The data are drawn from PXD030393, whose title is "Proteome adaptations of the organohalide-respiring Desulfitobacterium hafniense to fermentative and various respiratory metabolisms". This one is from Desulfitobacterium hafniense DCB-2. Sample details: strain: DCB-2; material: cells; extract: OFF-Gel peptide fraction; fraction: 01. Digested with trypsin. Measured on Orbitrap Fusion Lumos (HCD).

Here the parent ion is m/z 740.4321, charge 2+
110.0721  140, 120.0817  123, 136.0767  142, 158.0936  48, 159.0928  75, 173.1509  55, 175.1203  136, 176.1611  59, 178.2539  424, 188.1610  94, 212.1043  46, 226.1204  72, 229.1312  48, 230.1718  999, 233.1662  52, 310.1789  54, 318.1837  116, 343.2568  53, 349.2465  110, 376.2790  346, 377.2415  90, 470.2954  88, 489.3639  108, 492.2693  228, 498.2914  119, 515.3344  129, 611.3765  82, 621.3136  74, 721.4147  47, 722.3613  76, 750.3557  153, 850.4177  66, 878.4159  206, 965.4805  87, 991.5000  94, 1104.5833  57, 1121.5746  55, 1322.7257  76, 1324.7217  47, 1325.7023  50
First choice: [TMT6plex]-FDEEQILK[TMT6plex] (prob. 99%)
PTMs: a TMT 6/10/11-plex tag on the N-terminus and a TMT 6/10/11-plex tag on K8; Elemental formula: C62[13C]8H112N12[15N]2O20; Calculated monoisotopic mass: 1478.8386 Da; Mass error: +7.4 ppm; Share of listed intensity explained: 53%; Bond coverage: 7 of 7; Protein: 2-succinylbenzoate--CoA ligase (menE, B8FTZ1); Precursor neutral mass: 1478.850 Da; Order taken from the database: none
Peak assignments:
110.0721  140 = ?, 120.0817  123 = imm(F), 136.0767  142 = ?, 158.0936  48 = ?, 159.0928  75 = ?, 173.1509  55 = ?, 175.1203  136 = ?, 176.1611  59 = ?, 178.2539  424 = ?, 188.1610  94 = ?, 212.1043  46 = ?, 226.1204  72 = ?, 229.1312  48 = ?, 230.1718  999 = whole tag, 233.1662  52 = ?, 310.1789  54 = ?, 318.1837  116 = ?, 343.2568  53 = ?, 349.2465  110 = a1, 376.2790  346 = y1, 377.2415  90 = b1, 470.2954  88 = ?, 489.3639  108 = y2, 492.2693  228 = b2, 498.2914  119 = ?, 515.3344  129 = ?, 611.3765  82 = ?, 621.3136  74 = b3, 721.4147  47 = ?, 722.3613  76 = a4, 750.3557  153 = b4, 850.4177  66 = a5, 878.4159  206 = b5, 965.4805  87 = ?, 991.5000  94 = b6, 1104.5833  57 = b7, 1121.5746  55 = ?, 1322.7257  76 = ?, 1324.7217  47 = ?, 1325.7023  50 = ?